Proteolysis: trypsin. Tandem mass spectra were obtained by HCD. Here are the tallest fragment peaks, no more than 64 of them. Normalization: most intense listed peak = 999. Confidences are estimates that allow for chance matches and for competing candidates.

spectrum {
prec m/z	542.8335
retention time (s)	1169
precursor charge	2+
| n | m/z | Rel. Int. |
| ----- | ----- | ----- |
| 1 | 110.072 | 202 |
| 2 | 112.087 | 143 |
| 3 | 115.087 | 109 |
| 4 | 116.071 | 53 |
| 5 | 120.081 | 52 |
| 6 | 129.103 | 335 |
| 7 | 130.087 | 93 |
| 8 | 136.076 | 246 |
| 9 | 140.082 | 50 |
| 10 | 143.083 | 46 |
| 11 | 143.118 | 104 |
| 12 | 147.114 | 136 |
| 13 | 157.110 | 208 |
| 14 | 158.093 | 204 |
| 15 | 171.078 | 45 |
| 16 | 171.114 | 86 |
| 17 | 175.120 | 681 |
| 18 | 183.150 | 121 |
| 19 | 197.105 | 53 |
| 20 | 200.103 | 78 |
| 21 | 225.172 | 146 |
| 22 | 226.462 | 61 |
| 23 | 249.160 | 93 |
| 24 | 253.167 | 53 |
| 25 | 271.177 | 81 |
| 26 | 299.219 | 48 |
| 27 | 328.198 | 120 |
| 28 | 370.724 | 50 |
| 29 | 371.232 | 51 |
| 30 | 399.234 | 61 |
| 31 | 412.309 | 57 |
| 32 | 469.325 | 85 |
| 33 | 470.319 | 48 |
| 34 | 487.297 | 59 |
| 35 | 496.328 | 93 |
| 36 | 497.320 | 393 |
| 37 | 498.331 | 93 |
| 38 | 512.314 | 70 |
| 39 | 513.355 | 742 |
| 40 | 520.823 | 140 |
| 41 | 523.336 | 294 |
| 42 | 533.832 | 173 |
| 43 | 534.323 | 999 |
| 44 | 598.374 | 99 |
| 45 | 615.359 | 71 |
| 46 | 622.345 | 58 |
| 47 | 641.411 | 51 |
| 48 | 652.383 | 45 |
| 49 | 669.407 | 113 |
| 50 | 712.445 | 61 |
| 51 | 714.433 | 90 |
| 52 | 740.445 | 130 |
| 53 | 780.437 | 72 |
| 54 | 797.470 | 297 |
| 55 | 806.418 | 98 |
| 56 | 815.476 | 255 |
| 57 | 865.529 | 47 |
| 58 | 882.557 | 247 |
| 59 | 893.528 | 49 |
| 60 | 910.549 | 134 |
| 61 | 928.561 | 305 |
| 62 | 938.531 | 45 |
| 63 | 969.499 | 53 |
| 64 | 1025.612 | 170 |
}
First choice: RLTVQAAGLR
Confidence: high, 99%
Not ruled out: nothing close
Chemical formula: C46H85N17O13; Calculated monoisotopic mass: 1083.6513 Da; Precursor error: +1.1 ppm; Explained intensity: 55%; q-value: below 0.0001; Observed mass: 1083.652 Da
Assignments:
- y1+, 175.120
- y5+, 487.297
- y6+, 615.359
- y7+, 714.433
- y8+, 815.476
- y9+, 928.561
- b5+, 598.374
- b6+, 669.407
- b7+, 740.445
- b7++, 370.724
- b8+, 797.470
- b8++, 399.234
- b9+, 910.549
- y1-H2O+, 157.110
- y1-NH3+, 158.093
- y2-NH3+, 271.177
- y3-NH3+, 328.198
- b2-NH3+, 253.167
- b6-NH3+, 652.383
- b8-NH3+, 780.437
- b9-NH3+, 893.528
- a6+, 641.411
- a7+, 712.445
- a9+, 882.557
- p-H2O++, 533.832
- p-NH3++, 534.323
- AA-CO internal, 115.087
- AA internal, 143.083
- GL-CO internal, 143.118
- GL internal, 171.114
- QA internal, 200.103
- imm. R-NH3, 112.087